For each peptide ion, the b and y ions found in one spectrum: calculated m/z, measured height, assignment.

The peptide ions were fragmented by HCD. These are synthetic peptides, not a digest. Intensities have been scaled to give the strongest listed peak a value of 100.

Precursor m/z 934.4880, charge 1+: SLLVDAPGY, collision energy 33
182.0812 2 y1+
201.1234 31 b2+
239.1026 4 y2+
314.2074 36 b3+
336.1554 100 y3+
407.1925 17 y4+
413.2758 7 b4+
528.3028 5 b5+
599.3399 4 b6+

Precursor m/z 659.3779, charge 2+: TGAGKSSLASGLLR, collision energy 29
159.0764 10 b2+
175.1190 10 y1+
230.1135 7 b3+
287.1350 10 b4+
288.2030 2 y2+
401.2871 1 y3+
415.2299 15 b5+
458.3085 5 y4+
502.2620 13 b6+
515.7800 1 b12++
516.3140 12 y10++
544.8248 22 y11++
545.3406 21 y5+
580.3433 19 y12++
589.2940 5 b7+
608.8541 18 y13++
616.3777 24 y6+
702.3781 7 b8+
729.4617 15 y7+
773.4152 4 b9+
816.4938 37 y8+
860.4472 2 b10+
903.5258 100 y9+
917.4687 2 b11+
1030.5527 3 b12+
1031.6207 7 y10+
1088.6422 10 y11+
1143.6368 2 b13+
1159.6793 2 y12+

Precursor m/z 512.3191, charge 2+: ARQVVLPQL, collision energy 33
132.1019 4 y1+
228.1399 2 b4++
228.1455 2 b2+
260.1605 4 y2+
277.6741 2 b5++
334.2161 2 b6++
356.2041 1 b3+
357.2133 28 y3+
382.7425 2 b7++
455.2725 8 b4+
470.2973 3 y4+
554.3409 33 b5+
667.4250 100 b6+
668.4341 28 y6+
892.5363 8 b8+

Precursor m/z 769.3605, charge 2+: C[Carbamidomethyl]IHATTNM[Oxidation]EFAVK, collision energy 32
147.1128 93 y1+
246.1812 48 y2+
317.2183 28 y3+
411.1809 100 b3+
464.2867 25 y4+
473.1995 28 b8++
482.2180 37 b4+
537.7208 25 b9++
583.2657 16 b5+
632.8032 94 y11++
854.4077 14 y7+
955.4553 24 y8+
1056.5031 44 y9+
1074.4343 30 b9+
1127.5402 40 y10+
1264.5990 27 y11+
1292.5398 34 b11+

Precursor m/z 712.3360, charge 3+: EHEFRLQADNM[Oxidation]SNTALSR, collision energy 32
175.1190 100 y1+
262.1510 30 y2+
267.1088 77 b2+
375.2350 22 y3+
396.1514 19 b3+
446.2722 50 y4+
470.7354 18 b7++
547.3198 41 y5+
563.7675 19 b9++
620.7889 40 b10++
661.3628 50 y6+
748.3948 88 y7+
870.4283 41 y15++
895.4302 17 y8+
934.9496 73 y16++
937.4285 20 b16++
1009.4731 23 y9+
1124.5001 19 y10+
1126.5276 42 b9+
1195.5372 22 y11+

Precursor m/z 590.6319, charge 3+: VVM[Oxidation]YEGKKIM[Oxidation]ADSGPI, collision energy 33
132.1019 3 y1+
199.1441 46 b2+
229.1547 100 y2+
286.1761 7 y3+
346.1795 71 b3+
373.2082 1 y4+
509.2428 10 b4+
532.7941 1 b9++
559.2722 3 y6+
566.8052 1 y11++
606.3118 2 b10++
638.2854 9 b5+
641.8303 4 b11++
695.3069 2 b6+
699.3438 7 b12++
742.8598 3 b13++
771.3705 42 b14++
786.3759 4 y14++
823.4019 3 b7+
951.4968 4 b8+

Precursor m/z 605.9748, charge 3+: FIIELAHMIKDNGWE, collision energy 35
148.0604 45 y1+
261.1598 100 b2+
334.1397 26 y2+
565.2584 36 y9++
600.7770 13 y10++
657.3190 13 y11++
721.8403 10 y12++
748.3260 38 y6+
778.3823 26 y13++
861.4101 28 y7+
992.4506 39 y8+
1129.5095 38 y9+
1200.5466 16 y10+